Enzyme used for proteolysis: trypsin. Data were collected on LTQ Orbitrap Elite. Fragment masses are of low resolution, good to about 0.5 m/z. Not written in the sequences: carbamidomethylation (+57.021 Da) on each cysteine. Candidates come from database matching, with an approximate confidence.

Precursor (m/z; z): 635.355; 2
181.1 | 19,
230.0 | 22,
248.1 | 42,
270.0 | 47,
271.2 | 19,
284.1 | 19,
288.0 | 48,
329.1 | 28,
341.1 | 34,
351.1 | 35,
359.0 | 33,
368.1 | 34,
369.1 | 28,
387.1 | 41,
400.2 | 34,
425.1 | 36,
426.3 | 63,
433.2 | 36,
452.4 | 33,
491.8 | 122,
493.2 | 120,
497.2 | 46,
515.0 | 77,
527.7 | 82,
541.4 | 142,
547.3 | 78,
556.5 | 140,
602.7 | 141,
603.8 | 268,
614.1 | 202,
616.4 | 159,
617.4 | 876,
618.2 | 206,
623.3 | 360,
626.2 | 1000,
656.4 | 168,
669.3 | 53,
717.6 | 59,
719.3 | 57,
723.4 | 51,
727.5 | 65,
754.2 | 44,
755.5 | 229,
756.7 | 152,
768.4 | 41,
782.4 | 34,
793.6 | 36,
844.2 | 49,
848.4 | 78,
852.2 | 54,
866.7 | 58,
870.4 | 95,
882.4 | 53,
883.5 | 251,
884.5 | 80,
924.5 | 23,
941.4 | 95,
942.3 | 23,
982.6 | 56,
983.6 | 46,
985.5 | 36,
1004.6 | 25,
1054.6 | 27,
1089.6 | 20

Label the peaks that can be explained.
| m/z | ion |
|---|---|
| 181.1 | y1 +R[Label:13C(6)] |
| 426.3 | y3 +IK[Label:2H(4)] |
| 541.4 | y4 +D |
| 656.4 | y5 +D |
| 755.5 | y6 +V |
| 883.5 | y7 +Q |
| 982.6 | y8 +V |
| 491.8 | y8²⁺ |
| 556.5 | y9²⁺ +E |
| 288.0 | b3 +GTE |
| 387.1 | b4 +V |
| 1089.6 | b10 |
| 270.0 | b3-H2O |
| 497.2 | b5-H2O |
| 626.2 | parent-H2O²⁺ |
| 884.5 | y7 M+1 |

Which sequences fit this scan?
1) GTEVQVDDIK[Label:2H(4)]R[Label:13C(6)] (almost certain)

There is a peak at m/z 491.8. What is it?
Ion: y8²⁺. m/z: 491.8. Corresponds to the last 8 residues (VQVDDIKR), charge 2+.